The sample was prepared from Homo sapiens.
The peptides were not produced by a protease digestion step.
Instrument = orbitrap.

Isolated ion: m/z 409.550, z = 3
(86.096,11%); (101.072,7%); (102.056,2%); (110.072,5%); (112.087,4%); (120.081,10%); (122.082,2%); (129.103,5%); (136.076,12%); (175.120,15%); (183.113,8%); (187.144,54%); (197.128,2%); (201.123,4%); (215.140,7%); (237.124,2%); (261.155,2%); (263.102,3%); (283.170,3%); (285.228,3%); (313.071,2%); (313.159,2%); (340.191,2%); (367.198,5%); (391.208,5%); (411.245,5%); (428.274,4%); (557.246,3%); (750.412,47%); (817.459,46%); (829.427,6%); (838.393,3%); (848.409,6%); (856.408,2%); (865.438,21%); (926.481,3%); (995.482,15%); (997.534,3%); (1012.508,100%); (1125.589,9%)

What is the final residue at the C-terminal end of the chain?
Arginine, written R.

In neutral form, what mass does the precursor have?
1225.628 Da, from (m/z − 1.00728) × 3.

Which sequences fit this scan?
TLFDANHPRR [very strong]

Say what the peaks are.
- immonium L/I, 86.096
- immonium H, 110.072
- immonium R-17, 112.087
- immonium F, 120.081
- y1, 175.120
- a2, 187.144
- b2-18, 197.128
- b2, 215.140
- FD internal, 263.102
- y4^2, 283.170
- y5^2, 340.191
- y6-17^2, 367.198
- y3-17, 411.245
- y3, 428.274
- y6, 750.412
- y7-17, 848.409
- y7, 865.438
- y8-17, 995.482
- y8, 1012.508
- y9, 1125.589

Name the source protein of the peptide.
Membrane protein FAM174A (FAM174A, Q8TBP5), residues 181 to 190.

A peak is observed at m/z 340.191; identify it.
The signal at m/z 340.191 corresponds to y5^2, namely the last 5 residues (NHPRR), charge 2+.

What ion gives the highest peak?
You are looking at y8 at m/z 1012.508, which corresponds to the last 8 residues (FDANHPRR), charge 1+.